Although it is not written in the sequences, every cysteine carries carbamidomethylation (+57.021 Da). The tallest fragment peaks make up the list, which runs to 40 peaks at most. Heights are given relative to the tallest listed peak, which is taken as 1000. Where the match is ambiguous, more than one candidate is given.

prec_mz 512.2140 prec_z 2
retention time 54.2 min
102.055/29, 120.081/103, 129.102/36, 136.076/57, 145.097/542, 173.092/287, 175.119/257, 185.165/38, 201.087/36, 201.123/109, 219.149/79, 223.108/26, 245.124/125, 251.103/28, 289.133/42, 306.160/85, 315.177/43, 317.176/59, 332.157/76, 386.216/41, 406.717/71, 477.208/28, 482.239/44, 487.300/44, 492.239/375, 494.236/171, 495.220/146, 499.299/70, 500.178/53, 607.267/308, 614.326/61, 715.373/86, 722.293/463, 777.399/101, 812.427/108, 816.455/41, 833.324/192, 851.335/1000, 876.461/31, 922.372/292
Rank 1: TAEDDWMR (very high, 99%)
Modified residues: none | Molecular formula: C42H62N12O16S | Monoisotopic mass: 1022.4127 Da | Cleavages seen: 7 of 7 | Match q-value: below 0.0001 | Neutral mass: 1022.413 Da
Peaks accounted for:
102.055 imm(E)
145.097 a2
173.092 b2
175.119 y1
201.087 internal AE
289.133 y2-NH3
306.160 y2
492.239 y3
607.267 y4
722.293 y5
833.324 y6-H2O
851.335 y6
922.372 y7

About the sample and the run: The sample: organism: Cuerna striata; material: spermatostyles (pooled from several males); extract: SDS-PAGE gel slice, in-gel tryptic digest; fraction: gel slice 3. Protease for the digest: trypsin. MS used: Orbitrap Fusion Lumos.